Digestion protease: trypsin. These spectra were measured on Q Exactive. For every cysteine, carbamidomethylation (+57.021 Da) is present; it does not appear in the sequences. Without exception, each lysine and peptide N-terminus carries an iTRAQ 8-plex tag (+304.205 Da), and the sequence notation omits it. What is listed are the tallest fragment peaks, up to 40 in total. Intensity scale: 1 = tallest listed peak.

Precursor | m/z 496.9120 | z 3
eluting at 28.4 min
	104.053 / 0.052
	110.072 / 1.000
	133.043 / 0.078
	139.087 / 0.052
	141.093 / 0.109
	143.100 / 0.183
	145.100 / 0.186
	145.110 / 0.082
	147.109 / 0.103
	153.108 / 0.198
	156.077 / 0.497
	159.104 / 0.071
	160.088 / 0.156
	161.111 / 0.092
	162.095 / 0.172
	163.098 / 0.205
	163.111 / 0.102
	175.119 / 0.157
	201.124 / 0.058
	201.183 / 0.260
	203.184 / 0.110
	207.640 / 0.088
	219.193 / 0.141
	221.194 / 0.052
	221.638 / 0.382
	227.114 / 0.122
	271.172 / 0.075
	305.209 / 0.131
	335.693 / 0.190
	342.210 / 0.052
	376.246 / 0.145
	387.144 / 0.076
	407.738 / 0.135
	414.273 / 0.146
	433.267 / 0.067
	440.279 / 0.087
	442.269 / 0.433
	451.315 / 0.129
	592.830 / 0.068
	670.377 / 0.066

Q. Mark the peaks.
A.
* 156.077 = y_1
* 227.114 = y_2
* 387.144 = y_3
* 442.269 = b_1
* 221.638 = b_1²⁺
* 271.172 = b_2²⁺
* 670.377 = b_3
* 335.693 = b_3²⁺
* 414.273 = a_1
* 201.124 = internal-SL
* 104.053 = immonium M
* 110.072 = immonium H
* 133.043 = immonium C(cam)
* 305.209 = whole tag

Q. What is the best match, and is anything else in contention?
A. HVEMTSLCAH (confidence 98%)

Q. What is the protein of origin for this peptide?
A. Collagen alpha-1(XIV) chain (COL14A1, Q05707), residues 929 to 938.